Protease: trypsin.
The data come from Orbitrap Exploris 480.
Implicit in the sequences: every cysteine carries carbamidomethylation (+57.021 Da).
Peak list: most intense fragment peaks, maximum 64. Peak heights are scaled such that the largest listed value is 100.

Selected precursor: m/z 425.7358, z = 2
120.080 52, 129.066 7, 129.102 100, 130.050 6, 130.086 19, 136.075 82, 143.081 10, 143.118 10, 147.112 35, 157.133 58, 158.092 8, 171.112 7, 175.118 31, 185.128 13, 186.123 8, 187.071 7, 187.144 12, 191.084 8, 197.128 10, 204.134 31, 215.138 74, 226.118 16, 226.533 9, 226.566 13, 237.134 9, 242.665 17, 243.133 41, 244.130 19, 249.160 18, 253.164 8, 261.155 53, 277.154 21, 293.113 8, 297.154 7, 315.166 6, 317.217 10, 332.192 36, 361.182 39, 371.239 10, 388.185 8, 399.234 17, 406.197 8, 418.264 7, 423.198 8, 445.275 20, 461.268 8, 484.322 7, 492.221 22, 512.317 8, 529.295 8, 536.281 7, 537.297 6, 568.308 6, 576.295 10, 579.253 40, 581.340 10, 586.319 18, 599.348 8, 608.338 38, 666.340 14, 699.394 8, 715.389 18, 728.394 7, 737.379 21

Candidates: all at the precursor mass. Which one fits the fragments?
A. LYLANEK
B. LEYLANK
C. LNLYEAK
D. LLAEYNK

Choice B (LEYLANK). Matched b and y ion counts: 4 for A, 8 for B, 2 for C and 3 for D.

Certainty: 0.99
Assigned peaks: 129.102 (y1-H2O), 130.086 (y1-NH3), 136.075 (imm. Y), 147.112 (y1), 215.138 (a2), 243.133 (b2), 244.130 (y2-NH3), 261.155 (y2), 315.166 (y3-NH3), 332.192 (y3), 388.185 (b3-H2O), 406.197 (b3), 445.275 (y4), 608.338 (y5), 737.379 (y6)
Looks chimeric with: LREISEETLGK (3+), giving 204.134 (y2), 317.217 (y3), 399.234 (b3), 418.264 (y4), 512.317 (b4), 599.348 (b5), 728.394 (b6)